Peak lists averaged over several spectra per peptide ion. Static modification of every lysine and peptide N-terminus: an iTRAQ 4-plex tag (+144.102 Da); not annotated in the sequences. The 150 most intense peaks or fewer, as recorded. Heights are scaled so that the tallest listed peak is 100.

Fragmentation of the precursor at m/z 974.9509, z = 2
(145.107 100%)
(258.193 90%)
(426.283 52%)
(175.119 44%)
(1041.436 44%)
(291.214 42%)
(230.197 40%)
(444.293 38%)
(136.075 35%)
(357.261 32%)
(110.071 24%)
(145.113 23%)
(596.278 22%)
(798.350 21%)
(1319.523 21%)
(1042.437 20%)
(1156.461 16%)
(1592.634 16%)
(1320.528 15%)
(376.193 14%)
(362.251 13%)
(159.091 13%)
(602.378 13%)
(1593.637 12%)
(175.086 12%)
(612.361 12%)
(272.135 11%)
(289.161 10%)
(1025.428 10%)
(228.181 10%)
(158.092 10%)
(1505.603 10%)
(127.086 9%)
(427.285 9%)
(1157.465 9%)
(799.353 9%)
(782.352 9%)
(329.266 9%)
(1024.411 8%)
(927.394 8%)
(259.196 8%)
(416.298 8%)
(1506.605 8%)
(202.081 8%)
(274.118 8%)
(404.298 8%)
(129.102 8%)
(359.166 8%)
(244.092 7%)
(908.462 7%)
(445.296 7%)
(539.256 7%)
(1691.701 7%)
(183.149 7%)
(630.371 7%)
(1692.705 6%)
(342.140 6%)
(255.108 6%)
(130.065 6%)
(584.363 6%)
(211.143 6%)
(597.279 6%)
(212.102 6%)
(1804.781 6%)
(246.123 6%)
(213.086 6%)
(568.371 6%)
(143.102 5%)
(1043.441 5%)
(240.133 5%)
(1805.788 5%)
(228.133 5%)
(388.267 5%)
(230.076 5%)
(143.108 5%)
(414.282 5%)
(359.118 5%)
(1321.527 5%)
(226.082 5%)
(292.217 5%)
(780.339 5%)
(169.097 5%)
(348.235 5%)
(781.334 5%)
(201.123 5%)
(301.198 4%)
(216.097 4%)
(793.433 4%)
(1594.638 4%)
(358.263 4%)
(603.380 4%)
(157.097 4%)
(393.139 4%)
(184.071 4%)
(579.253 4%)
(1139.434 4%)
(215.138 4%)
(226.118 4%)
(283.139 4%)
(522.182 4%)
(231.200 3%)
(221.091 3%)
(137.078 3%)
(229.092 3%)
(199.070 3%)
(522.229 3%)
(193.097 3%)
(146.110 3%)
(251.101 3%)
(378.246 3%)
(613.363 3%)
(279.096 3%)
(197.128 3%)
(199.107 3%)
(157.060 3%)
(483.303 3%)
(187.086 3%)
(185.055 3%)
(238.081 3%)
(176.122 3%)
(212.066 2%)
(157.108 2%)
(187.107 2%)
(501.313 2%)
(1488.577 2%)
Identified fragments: 175.119 = y1, 289.161 = y2, 376.193 = y3, 539.256 = y4, 596.278 = y5, 798.350 = y6, 927.394 = y7, 1041.436 = y8, 1156.461 = y9, 1319.523 = y10, 1505.603 = y11, 1592.634 = y12, 1691.701 = y13, 258.193 = b1, 357.261 = b2, 444.293 = b3, 630.371 = b4, 793.433 = b5, 908.462 = b6, 157.108 = y1-H2O, 158.092 = y1-NH3, 272.135 = y2-NH3, 359.166 = y3-NH3, 522.229 = y4-NH3, 579.253 = y5-NH3, 780.339 = y6-H2O, 1024.411 = y8-NH3, 1139.434 = y9-NH3, 1488.577 = y11-NH3, 426.283 = b3-H2O, 612.361 = b4-H2O, 230.197 = a1, 329.266 = a2, 416.298 = a3, 602.378 = a4, 169.097 = int VS-H2O, 184.071 = int SN-H2O, 187.107 = int VS, 193.097 = int GY-CO, 202.081 = int SN, 216.097 = int NE-CO, 221.091 = int GY, 226.082 = int NE-H2O, 230.076 = int DN, 244.092 = int NE, 246.123 = int SW-CO, 251.101 = int YS, 274.118 = int SW, 279.096 = int YD, 359.118 = int DNE, 393.139 = int YDN, 522.182 = int YDNE, 136.075 = immonium Y, 159.091 = immonium W, 145.107 = whole tag, 137.078 = immonium Y iso1, 146.110 = whole tag iso1, 176.122 = y1 iso1, 231.200 = a1 iso1, 259.196 = b1 iso1, 358.263 = b2 iso1, 427.285 = b3-H2O iso1, 445.296 = b3 iso1, 597.279 = y5 iso1, 603.380 = a4 iso1, 613.363 = b4-H2O iso1, 781.334 = y6-H2O iso1, 799.353 = y6 iso1, 1025.428 = y8-NH3 iso1, 1042.437 = y8 iso1, 1043.441 = y8 iso2, 1157.465 = y9 iso1, 1320.528 = y10 iso1, 1321.527 = y10 iso2, 1506.605 = y11 iso1, 1593.637 = y12 iso1, 1594.638 = y12 iso2, 1692.705 = y13 iso1
Leading candidate: LVSWYDNEW[Oxidation]GYSNR
Match confidence: 0.99
Modified residues: oxidation on W9
Molecular formula: C86[13C]3H121N22[15N]O27
Calculated monoisotopic mass: 1947.8873 Da

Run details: The sample originates from Plasmodium falciparum. The experiment used HCD for fragmentation.